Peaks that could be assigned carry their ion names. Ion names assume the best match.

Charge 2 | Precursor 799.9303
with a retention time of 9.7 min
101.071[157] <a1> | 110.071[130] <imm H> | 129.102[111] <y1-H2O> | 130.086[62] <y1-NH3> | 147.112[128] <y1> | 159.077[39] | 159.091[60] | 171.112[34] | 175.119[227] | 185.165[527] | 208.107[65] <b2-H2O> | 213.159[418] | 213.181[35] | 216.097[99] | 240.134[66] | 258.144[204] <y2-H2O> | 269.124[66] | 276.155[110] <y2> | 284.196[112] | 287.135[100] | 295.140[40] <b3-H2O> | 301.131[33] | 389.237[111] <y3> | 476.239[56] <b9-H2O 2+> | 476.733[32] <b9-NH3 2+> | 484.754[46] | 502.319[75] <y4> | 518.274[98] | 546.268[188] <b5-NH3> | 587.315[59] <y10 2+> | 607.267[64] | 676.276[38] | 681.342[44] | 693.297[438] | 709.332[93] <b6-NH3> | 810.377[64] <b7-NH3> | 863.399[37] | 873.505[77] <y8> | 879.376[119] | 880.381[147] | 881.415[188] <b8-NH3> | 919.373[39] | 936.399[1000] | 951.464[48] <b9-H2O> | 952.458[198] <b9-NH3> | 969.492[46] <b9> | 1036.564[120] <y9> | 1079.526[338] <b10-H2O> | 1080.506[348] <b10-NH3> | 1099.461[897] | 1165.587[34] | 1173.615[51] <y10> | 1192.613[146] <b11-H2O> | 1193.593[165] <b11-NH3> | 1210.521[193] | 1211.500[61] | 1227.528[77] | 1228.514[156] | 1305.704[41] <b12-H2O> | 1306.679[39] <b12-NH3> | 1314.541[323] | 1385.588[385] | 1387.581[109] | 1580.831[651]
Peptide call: QPSLHYTAAQLLEK [almost certain, 99%]
Formula: C72H115N19O22
Monoisotopic mass: 1597.8464 Da
Precursor mass error: -0.2 ppm
Share of listed intensity explained: 34%
Cleavages seen: 8 of 13
Measured neutral mass: 1597.846 Da

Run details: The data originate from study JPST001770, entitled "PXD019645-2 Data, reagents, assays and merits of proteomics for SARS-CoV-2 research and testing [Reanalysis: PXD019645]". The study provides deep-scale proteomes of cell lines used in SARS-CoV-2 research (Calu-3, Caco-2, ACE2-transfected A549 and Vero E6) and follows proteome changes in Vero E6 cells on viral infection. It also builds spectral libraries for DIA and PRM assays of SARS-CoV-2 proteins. Proteolytic enzyme: trypsin. Spectrometer: Orbitrap Fusion Lumos.